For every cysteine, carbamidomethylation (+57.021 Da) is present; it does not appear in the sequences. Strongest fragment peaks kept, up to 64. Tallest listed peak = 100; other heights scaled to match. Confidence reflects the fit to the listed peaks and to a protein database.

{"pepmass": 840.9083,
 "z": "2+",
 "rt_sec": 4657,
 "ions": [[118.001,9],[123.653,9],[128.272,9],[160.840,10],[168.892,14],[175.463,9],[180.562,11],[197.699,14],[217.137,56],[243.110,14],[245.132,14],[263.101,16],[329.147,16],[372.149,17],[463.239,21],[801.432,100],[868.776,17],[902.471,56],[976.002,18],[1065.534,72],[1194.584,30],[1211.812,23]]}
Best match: MINQEYTPQIQGMK [fairly high, 90%]
Mods: none | Chemical formula: C72H117N19O23S2 | Error: +0.6 ppm | Bonds covered: 6 of 13 | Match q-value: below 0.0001 | Species: Mus musculus | Measured neutral mass: 1679.802 Da | Residues whose order the peaks leave open: M1-I2, N3-Q4, P8-I10, Q11-K14
Ion assignments: [(463.24, "y(4)"), (801.43, "y(7)"), (902.47, "y(8)"), (1065.53, "y(9)"), (1194.58, "y(10)"), (245.13, "b(2)"), (217.14, "a(2)"), (243.11, "int. NQ"), (372.15, "int. NQE")]

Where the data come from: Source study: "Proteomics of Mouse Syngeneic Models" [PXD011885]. Sample source (organism): Mus musculus. Recorded for this sample: strain: CT26; tumor type: colorectal cancer; extract: membrane-enriched fraction. Digestion was done with trypsin. Instrument: Q Exactive; fragmentation: HCD.